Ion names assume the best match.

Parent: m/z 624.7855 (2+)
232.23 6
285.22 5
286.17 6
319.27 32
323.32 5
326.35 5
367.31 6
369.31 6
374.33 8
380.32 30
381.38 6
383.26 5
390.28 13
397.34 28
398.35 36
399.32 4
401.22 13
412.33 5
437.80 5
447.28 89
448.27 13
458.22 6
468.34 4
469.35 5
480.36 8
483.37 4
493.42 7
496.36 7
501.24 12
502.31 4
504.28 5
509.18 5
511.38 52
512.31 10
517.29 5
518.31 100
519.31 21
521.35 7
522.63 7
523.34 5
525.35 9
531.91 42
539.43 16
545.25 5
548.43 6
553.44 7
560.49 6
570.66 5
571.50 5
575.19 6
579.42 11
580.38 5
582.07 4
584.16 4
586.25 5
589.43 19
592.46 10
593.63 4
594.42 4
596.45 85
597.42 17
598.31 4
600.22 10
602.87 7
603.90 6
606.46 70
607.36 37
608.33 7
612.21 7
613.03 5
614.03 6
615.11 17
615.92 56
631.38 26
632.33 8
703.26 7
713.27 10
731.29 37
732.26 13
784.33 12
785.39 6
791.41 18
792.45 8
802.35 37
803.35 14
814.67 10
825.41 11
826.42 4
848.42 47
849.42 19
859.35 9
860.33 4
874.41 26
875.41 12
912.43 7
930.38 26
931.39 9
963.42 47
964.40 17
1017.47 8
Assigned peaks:
| m/z | ion |
|---|---|
| 232.23 | y2 +GR |
| 319.27 | y3 +S |
| 390.28 | y4 +A |
| 447.28 | y5 +G |
| 518.31 | y6 +A |
| 631.38 | y7 +I |
| 791.41 | y8 +C(cam) |
| 848.42 | y9 +G |
| 963.42 | y10 +D |
| 531.91 | y11^2 +V |
| 589.43 | y12^2 +D |
| 286.17 | b3 +ADV |
| 401.22 | b4 +D |
| 458.22 | b5 +G |
| 731.29 | b7 +C(cam)I |
| 802.35 | b8 +A |
| 859.35 | b9 +G |
| 930.38 | b10 +A |
| 1017.47 | b11 +S |
| 501.24 | y6-NH3 |
| 383.26 | b4-H2O |
| 600.22 | b6-H2O |
| 713.27 | b7-H2O |
| 784.33 | b8-H2O |
| 912.43 | b10-H2O |
| 615.92 | parent-H2O^2 |
| 448.27 | y5 isotope |
| 502.31 | y6-NH3 isotope |
| 519.31 | y6 isotope |
| 632.33 | y7 isotope |
| 732.26 | b7 isotope |
| 785.39 | b8-H2O isotope |
| 792.45 | y8 isotope |
| 803.35 | b8 isotope |
| 849.42 | y9 isotope |
| 860.33 | b9 isotope |
| 931.39 | b10 isotope |
| 964.40 | y10 isotope |
Peptide call: ADVDGC(cam)IAGASGR
Confidence: firm
Also possible: n/a
Theoretical neutral mass: 1247.5564 Da | Error: -0.0 ppm | Share of listed intensity explained: 53% | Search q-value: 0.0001 | Observed mass: 1247.556 Da

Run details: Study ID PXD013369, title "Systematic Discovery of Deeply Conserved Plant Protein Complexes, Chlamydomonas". The biological source of the sample is Chlamydomonas reinhardtii. Sample conditions: run type: fraction series; material: whole cells; fraction: 50. Peptides were produced with trypsin as the protease. Acquired with CID fragmentation. Low-resolution MS/MS; allow 0.5 m/z on fragment masses.